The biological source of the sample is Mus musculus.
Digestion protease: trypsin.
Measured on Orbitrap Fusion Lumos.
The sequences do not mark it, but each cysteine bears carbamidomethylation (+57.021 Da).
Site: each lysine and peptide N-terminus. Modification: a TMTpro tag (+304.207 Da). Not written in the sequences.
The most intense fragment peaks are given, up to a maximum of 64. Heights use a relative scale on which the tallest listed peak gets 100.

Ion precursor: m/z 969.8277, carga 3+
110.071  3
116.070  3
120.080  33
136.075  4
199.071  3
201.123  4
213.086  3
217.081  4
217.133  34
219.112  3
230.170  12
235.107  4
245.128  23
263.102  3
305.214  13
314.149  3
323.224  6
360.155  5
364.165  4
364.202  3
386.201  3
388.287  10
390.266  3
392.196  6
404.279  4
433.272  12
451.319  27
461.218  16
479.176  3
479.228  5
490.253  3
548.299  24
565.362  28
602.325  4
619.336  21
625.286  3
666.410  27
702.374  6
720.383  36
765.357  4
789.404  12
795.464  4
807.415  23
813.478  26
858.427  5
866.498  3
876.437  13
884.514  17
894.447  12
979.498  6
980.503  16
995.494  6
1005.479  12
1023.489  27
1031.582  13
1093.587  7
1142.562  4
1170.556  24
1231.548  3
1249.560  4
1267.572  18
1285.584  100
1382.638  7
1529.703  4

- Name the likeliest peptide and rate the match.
  1. QDATSSEFDPFFSLFAFTNK - near certain, 99%

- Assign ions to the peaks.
  451.319 → y1
565.362 → y2
666.410 → y3
813.478 → y4
884.514 → y5
1031.582 → y6
433.272 → b1
548.299 → b2
619.336 → b3
720.383 → b4
807.415 → b5
894.447 → b6
1023.489 → b7
1170.556 → b8
1285.584 → b9
1382.638 → b10
1529.703 → b11
795.464 → y4-H2O
866.498 → y5-H2O
702.374 → b4-H2O
789.404 → b5-H2O
876.437 → b6-H2O
1005.479 → b7-H2O
1267.572 → b9-H2O
995.494 → a7
1142.562 → a8
199.071 → int(SE-H2O)
201.123 → int(SL)
213.086 → int(DP)
217.081 → int(SE)
217.133 → int(PF-CO)
219.112 → int(FA)
235.107 → int(FS)
245.128 → int(PF)
263.102 → int(FD)
360.155 → int(FDP)
392.196 → int(PFF)
479.176 → int(SEFD)
479.228 → int(PFFS)
120.080 → imm(F)
305.214 → cleaved tag

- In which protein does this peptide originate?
  Elongator complex protein 2 (Elp2, Q91WG4), residues 644 to 663.